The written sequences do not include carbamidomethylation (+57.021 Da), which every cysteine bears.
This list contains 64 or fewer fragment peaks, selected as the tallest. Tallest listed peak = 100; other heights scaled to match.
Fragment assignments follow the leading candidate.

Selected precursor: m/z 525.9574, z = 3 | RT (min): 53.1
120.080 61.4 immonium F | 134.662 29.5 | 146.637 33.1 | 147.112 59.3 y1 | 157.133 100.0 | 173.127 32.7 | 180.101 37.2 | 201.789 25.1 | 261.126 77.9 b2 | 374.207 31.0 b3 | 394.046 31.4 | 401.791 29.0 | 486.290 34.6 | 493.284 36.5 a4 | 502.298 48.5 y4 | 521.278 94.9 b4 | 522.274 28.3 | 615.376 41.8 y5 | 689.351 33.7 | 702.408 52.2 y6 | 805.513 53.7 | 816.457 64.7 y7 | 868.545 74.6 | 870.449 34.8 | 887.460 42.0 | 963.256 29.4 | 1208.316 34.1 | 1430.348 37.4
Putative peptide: LM(ox)LFPAANSLNQLK
Probability: 99%
Elemental formula: C71H118N18O20S
Theoretical neutral mass: 1574.8490 Da
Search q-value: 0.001
Protein match: Translation initiation factor eIF2B subunit epsilon (eif-2bepsilon, Q18994)
Residues: 179-192

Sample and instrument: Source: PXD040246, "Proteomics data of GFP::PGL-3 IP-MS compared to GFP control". The sample is from Caenorhabditis elegans. Recorded for this sample: material: embryos; treatment: heat stress (26 °C); extract: GFP-Trap immunoprecipitation. Protein cleavage by trypsin. Instrument = Orbitrap Exploris 480; fragmentation = HCD.